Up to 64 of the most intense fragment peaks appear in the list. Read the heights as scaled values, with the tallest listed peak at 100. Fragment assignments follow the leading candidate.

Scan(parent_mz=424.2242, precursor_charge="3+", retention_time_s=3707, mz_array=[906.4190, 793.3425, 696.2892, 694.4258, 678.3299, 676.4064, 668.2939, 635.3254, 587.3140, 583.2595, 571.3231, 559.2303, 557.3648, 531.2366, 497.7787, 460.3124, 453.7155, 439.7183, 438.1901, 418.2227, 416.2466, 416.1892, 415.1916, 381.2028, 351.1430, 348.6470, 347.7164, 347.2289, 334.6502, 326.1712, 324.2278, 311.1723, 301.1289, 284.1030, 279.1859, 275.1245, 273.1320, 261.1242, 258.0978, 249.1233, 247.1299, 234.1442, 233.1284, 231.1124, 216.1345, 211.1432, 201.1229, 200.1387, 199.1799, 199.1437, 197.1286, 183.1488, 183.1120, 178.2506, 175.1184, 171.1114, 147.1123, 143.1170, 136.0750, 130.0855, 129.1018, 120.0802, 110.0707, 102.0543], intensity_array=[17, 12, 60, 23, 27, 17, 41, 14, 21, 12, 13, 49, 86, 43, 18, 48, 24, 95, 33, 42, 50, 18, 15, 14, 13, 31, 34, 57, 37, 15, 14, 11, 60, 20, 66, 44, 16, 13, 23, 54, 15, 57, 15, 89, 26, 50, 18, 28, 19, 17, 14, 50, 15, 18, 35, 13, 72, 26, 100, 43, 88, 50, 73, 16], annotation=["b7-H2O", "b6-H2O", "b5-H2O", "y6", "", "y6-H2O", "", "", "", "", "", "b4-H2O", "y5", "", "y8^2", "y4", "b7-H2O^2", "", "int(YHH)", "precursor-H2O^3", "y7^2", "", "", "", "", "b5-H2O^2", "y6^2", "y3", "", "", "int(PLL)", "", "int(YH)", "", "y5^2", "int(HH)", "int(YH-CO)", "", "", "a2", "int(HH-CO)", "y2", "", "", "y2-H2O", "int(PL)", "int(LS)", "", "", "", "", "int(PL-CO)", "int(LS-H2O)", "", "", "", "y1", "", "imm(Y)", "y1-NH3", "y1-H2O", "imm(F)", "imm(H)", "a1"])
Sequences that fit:
  EFYHHPLLSK | very strong
Mods: none
Formula: C61H87N15O15
Calculated monoisotopic mass: 1269.6506 Da
Precursor error: +0.1 ppm
Share of listed intensity explained: 68%
Backbone bonds with an ion: 8 of 9
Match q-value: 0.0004

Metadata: Conditions of this sample: organism: Saccharomyces cerevisiae. The protease used was trypsin. The peptide ions were fragmented by HCD.